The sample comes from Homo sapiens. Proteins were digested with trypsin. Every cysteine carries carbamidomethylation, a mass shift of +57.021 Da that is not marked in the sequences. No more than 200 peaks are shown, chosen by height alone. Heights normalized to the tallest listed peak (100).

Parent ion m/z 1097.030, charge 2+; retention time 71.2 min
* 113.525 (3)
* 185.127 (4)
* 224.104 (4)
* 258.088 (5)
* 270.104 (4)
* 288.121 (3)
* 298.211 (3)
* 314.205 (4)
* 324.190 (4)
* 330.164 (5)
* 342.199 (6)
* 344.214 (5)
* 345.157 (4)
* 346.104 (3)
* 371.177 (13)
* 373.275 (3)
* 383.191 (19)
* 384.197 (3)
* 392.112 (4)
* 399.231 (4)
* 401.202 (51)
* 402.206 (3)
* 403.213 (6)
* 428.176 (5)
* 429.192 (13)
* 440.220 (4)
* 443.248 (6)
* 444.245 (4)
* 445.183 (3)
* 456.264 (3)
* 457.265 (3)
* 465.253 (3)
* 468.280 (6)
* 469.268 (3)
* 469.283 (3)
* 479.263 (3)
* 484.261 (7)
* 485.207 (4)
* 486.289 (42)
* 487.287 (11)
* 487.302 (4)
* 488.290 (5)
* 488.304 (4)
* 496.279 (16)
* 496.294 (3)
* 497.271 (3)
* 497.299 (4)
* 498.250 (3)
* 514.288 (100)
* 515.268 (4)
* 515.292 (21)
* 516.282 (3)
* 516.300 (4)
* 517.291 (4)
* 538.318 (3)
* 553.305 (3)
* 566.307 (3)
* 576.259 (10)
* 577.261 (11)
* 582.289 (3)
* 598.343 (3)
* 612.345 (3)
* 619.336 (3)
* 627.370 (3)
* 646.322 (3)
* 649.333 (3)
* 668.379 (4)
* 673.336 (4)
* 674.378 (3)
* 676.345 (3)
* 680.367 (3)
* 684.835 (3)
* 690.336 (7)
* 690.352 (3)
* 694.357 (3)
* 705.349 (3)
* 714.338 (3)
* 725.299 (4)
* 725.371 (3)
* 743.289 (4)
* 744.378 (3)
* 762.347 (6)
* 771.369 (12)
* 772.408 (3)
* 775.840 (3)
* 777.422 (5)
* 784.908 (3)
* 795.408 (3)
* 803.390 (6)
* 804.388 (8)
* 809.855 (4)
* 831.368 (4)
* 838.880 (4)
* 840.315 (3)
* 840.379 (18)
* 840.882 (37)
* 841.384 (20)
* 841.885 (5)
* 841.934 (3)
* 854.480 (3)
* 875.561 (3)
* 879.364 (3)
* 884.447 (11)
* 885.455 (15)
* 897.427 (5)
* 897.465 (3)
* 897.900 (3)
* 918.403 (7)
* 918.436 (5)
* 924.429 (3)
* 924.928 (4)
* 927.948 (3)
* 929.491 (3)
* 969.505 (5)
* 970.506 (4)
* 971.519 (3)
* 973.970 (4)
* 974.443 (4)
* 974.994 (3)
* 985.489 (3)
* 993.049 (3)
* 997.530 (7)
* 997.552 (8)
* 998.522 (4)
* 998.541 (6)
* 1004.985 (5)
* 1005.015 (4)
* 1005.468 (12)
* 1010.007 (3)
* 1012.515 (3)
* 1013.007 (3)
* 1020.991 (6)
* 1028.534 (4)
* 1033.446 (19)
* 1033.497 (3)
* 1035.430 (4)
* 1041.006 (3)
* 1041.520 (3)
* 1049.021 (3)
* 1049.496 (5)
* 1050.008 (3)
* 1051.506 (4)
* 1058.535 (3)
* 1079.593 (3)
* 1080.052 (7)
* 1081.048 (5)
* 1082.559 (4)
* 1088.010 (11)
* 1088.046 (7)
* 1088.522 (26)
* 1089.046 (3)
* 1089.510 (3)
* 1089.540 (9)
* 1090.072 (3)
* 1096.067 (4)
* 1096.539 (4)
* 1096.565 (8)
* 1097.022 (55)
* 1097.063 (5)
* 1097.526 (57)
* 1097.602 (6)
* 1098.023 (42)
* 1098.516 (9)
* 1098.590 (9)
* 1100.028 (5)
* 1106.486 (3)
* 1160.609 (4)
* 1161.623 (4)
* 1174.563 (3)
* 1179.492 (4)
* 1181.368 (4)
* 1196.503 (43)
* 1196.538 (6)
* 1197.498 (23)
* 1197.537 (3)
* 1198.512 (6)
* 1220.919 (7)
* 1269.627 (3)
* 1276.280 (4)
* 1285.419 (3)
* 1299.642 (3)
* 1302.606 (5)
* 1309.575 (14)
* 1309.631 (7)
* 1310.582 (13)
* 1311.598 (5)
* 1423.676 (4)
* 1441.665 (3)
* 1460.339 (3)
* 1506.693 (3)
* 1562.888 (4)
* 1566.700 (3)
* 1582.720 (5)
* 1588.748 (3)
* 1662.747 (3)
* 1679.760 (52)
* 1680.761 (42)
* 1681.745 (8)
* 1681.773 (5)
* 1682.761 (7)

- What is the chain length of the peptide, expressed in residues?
  Length: 18 residues.

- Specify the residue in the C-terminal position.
  Leucine or isoleucine (L/I)

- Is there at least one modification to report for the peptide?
  Modifications to report: none.

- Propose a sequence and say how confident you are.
  LATDIPCLLYDDNLFCHL (confidence 0.99)

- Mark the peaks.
  b2 = 185.127; internal TDI = 330.164; internal IPC = 371.177; b4-18 = 383.191; b4-18 iso1 = 384.197; b4 = 401.202; b4 iso1 = 402.206; y3 = 429.192; internal IPCL = 484.261; a5 = 486.289; b5-18 = 496.279; b5 = 514.288; b5 iso1 = 515.292; y4 = 576.259; internal PCLLYD = 762.347; b7 = 771.369; y6 = 803.390; y13-18^2 = 831.368; y13^2 = 840.379; b8 = 884.447; y7 = 918.403; b9 = 997.530; b9 iso1 = 998.541; y8 = 1033.446; prec-18^2 = 1088.010; prec-17^2 = 1088.522; prec^2 = 1097.022; prec^2 iso1 = 1097.526; prec^2 iso2 = 1098.023; prec^2 iso3 = 1098.516; b10 = 1160.609; b10 iso1 = 1161.623; y9-17 = 1179.492; y9 = 1196.503; y9 iso1 = 1197.498; y9 iso2 = 1198.512; y10 = 1309.575; y10 iso1 = 1310.582; y12 = 1582.720; y13-17 = 1662.747; y13 = 1679.760; y13 iso1 = 1680.761; y13 iso2 = 1681.773

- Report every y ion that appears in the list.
  y3, y4, y6, y7, y8, y9, y10, y12 and y13.